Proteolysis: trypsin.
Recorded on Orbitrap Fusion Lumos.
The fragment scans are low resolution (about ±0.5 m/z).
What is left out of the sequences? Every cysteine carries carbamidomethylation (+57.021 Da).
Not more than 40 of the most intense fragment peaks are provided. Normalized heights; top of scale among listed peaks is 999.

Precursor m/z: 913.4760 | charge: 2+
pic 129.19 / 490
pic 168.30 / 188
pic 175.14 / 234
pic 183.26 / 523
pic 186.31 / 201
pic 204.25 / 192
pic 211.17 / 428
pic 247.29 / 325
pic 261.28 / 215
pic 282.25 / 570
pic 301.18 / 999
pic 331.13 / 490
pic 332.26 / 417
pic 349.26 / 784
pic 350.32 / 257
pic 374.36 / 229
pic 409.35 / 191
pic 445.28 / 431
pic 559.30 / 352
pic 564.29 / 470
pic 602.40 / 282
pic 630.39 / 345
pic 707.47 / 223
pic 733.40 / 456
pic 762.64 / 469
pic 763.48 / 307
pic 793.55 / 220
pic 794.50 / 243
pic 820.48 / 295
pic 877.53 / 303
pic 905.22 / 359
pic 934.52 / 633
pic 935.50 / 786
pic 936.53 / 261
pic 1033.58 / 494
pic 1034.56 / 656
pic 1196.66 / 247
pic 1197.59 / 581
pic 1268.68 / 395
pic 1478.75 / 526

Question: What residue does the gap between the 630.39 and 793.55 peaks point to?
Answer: For a gap of 163.16, the match is tyrosine (Y), with residue mass 163.06.

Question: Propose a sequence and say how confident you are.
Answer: KGYPLAYVGDVVGTGSSR
Est. probability: 0.98
Lower-ranked matches: none

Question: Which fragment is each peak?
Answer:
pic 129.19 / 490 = ?
pic 168.30 / 188 = b2-18
pic 175.14 / 234 = y1
pic 183.26 / 523 = ?
pic 186.31 / 201 = b2
pic 204.25 / 192 = ?
pic 211.17 / 428 = ?
pic 247.29 / 325 = ?
pic 261.28 / 215 = ?
pic 282.25 / 570 = ?
pic 301.18 / 999 = ?
pic 331.13 / 490 = ?
pic 332.26 / 417 = ?
pic 349.26 / 784 = y3 or b3
pic 350.32 / 257 = ?
pic 374.36 / 229 = ?
pic 409.35 / 191 = ?
pic 445.28 / 431 = ?
pic 559.30 / 352 = b5
pic 564.29 / 470 = y6
pic 602.40 / 282 = a6
pic 630.39 / 345 = b6
pic 707.47 / 223 = ?
pic 733.40 / 456 = ?
pic 762.64 / 469 = y8
pic 763.48 / 307 = ?
pic 793.55 / 220 = b7
pic 794.50 / 243 = ?
pic 820.48 / 295 = ?
pic 877.53 / 303 = y9
pic 905.22 / 359 = ?
pic 934.52 / 633 = y10
pic 935.50 / 786 = ?
pic 936.53 / 261 = ?
pic 1033.58 / 494 = y11
pic 1034.56 / 656 = ?
pic 1196.66 / 247 = y12
pic 1197.59 / 581 = ?
pic 1268.68 / 395 = ?
pic 1478.75 / 526 = ?

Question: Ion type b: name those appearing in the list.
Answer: b2, b5, b6 and b7.

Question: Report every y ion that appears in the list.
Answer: y1, y6, y8, y9, y10, y11 and y12.